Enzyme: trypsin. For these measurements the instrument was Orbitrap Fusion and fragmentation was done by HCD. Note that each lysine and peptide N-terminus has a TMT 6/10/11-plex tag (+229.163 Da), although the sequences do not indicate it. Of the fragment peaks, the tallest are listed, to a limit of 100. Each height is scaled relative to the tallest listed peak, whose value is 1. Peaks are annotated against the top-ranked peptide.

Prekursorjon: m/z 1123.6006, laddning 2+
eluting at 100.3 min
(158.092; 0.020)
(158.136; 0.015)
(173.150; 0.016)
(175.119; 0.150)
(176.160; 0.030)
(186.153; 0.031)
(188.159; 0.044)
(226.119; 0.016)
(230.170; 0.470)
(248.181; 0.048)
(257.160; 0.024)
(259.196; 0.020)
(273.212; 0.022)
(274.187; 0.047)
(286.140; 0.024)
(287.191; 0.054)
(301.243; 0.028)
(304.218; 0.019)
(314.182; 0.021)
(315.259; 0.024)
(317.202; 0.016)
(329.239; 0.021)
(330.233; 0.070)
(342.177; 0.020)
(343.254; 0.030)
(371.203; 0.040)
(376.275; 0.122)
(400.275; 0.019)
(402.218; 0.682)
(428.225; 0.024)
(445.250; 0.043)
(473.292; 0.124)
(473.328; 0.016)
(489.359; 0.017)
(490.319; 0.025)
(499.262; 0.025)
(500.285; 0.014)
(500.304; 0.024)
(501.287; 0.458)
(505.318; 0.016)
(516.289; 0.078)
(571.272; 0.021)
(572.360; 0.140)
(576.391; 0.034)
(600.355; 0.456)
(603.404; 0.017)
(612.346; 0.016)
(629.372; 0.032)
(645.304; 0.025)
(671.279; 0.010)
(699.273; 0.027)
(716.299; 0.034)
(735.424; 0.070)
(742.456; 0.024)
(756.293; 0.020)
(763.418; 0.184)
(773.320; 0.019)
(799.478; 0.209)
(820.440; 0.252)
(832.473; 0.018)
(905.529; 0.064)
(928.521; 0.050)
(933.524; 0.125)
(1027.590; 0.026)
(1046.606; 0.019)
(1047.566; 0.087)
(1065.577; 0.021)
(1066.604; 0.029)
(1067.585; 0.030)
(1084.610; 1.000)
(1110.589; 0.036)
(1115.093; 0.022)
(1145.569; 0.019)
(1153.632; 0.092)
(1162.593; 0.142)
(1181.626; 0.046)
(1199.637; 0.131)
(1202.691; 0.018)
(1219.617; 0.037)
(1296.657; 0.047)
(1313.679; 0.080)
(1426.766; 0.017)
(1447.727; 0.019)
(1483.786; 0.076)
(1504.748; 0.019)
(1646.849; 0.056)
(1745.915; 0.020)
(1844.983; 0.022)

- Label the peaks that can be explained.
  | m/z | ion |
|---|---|
| 158.092 | y1-NH3 |
| 175.119 | y1 |
| 230.170 | whole tag |
| 257.160 | y2-NH3 |
| 259.196 | a1 |
| 274.187 | y2 |
| 286.140 | internal GVE |
| 287.191 | b1 |
| 342.177 | internal AGNV |
| 371.203 | y3-NH3 |
| 402.218 | b2 |
| 428.225 | y4-NH3 |
| 445.250 | y4 |
| 473.292 | a3 |
| 499.262 | y5-NH3 |
| 501.287 | b3 |
| 516.289 | y5 |
| 572.360 | a4 |
| 600.355 | b4 |
| 612.346 | y6-NH3 |
| 629.372 | y6 |
| 735.424 | a5 |
| 742.456 | y7 |
| 763.418 | b5 |
| 799.478 | y8 |
| 820.440 | b6 |
| 905.529 | a7 |
| 928.521 | y9 |
| 933.524 | b7 |
| 1027.590 | y10 |
| 1047.566 | b8 |
| 1066.604 | y11-H2O |
| 1067.585 | y11-NH3 |
| 1084.610 | y11 |
| 1115.093 | precursor-NH3(2+) |
| 1145.569 | b9-NH3 |
| 1162.593 | b9 |
| 1181.626 | y12-H2O |
| 1199.637 | y12 |
| 1219.617 | b10 |
| 1296.657 | y13-NH3 |
| 1313.679 | y13 |
| 1426.766 | y14 |
| 1447.727 | b12 |
| 1483.786 | y15 |
| 1504.748 | b13 |
| 1646.849 | y16 |
| 1745.915 | y17 |
| 1844.983 | y18 |

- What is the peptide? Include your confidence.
  1. GDVVYGINDGVEGLIAGNVR: very high

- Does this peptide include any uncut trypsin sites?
  It has none.

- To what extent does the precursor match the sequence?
  Against the calculated m/z of 1123.6026, the error is -1.7 ppm.

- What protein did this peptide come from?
  ATP-dependent 6-phosphofructokinase (Pfk, P52034), residues 439 to 458; the same sequence is also encoded elsewhere (other genes: 2).

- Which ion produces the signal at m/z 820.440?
  Ion b6 is the peak at m/z 820.440: the first 6 residues (GDVVYG), charge 1+.